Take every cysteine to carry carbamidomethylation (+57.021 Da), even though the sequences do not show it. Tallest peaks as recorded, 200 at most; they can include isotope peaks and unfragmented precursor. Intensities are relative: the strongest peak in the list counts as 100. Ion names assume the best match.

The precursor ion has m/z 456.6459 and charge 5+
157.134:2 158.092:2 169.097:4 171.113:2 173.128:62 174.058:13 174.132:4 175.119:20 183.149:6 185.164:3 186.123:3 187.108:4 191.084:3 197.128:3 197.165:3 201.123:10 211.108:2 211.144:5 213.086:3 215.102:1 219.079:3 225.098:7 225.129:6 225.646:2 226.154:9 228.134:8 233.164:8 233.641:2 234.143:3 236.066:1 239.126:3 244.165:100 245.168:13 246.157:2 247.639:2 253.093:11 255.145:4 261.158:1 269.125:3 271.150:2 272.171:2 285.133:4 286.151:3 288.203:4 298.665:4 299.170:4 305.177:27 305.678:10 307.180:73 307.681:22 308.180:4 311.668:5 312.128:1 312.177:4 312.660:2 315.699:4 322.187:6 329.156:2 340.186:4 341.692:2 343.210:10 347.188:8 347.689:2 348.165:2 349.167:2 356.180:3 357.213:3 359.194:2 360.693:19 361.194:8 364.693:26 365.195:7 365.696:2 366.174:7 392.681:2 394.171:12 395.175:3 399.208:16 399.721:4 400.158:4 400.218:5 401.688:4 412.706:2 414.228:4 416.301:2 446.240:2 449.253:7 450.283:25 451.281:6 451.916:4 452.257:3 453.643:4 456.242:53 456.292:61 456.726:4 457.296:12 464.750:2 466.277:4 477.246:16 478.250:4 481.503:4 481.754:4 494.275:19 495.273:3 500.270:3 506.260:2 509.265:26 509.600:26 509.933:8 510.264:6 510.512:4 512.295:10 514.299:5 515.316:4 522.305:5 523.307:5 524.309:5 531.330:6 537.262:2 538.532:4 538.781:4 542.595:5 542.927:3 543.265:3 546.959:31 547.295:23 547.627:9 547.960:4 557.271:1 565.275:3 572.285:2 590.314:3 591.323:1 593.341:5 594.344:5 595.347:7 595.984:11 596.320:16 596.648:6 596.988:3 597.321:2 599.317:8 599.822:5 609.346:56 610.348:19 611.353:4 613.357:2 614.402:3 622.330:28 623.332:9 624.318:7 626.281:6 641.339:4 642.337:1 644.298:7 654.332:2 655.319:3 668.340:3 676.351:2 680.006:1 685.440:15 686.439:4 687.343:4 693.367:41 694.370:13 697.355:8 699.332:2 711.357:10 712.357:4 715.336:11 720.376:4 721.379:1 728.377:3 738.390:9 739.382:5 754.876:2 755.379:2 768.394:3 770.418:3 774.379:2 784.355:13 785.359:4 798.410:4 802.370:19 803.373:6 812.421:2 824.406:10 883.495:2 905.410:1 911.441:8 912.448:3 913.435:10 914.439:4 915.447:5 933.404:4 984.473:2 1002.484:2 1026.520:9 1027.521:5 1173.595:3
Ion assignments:
175.119	y1 +R
246.157	y2 +A
343.210	y3 +P
613.357	y6 +GGR
307.180	y6++
728.377	y7 +N(deam)
364.693	y7++
414.228	y8++ +V
464.750	y9++ +T
500.270	y10++ +A
599.317	y12++ +PT
451.916	y13+++ +R
509.265	y15+++ +GD
546.959	y16+++ +L
595.984	y17+++ +F
680.006	y19+++ +DH
357.213	b3 +KID
494.275	b4 +H
247.639	b4++
641.339	b5 +F
271.150	b7+++ +LG
590.314	b10++ +DRP
158.092	y1-NH3
596.320	y6-NH3
298.665	y6-NH3++
711.357	y7-NH3
356.180	y7-NH3++
754.876	y15-NH3++
340.186	b3-NH3
477.246	b4-NH3
239.126	b4-NH3++
624.318	b5-NH3
312.660	b5-NH3++
466.277	a4
329.156	GDR internal
366.174	IDH internal
400.158	DHF internal
307.681	y6++ M+1
308.180	y6++ M+2
365.195	y7++ M+1
365.696	y7++ M+2
478.250	b4-NH3 M+1
495.273	b4 M+1
509.600	y15+++ M+1
509.933	y15+++ M+2
510.264	y15+++ M+3
547.295	y16+++ M+1
547.627	y16+++ M+2
547.960	y16+++ M+3
597.321	y6-NH3 M+1
599.822	y12++ M+1
642.337	b5 M+1
712.357	y7-NH3 M+1
755.379	y15-NH3++ M+1
Top hit: KIDHFLGDRPTATVN(deam)GGRPAR
How sure: 99%
Modified residues: deamidation on N15
Error: +0.0 ppm
Matched intensity: 29%
Backbone bonds with an ion: 17 of 20
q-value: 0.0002
Species: Mus musculus
Observed mass: 2278.193 Da
Stretches of unproven order: K1-I2, G16-R18

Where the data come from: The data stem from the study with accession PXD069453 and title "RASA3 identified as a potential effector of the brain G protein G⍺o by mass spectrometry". Source organism: Mus musculus. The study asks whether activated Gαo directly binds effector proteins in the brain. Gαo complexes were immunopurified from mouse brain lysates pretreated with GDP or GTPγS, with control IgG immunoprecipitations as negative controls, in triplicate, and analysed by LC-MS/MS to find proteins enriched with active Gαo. Whole brain lysate pretreated with GDP or GTPγS; anti-Gαo or control IgG crosslinked-bead IP; short SDS-PAGE gel plug, in-gel trypsin digestion; nanoACQUITY UPLC C18, Q Exactive Plus DDA HCD. Experimental condition: material: whole brain lysate immunoprecipitate; treatment: control IgG IP; extract: gel plug in-gel tryptic digest. The proteins were cleaved with trypsin. These spectra were measured on Q Exactive Plus.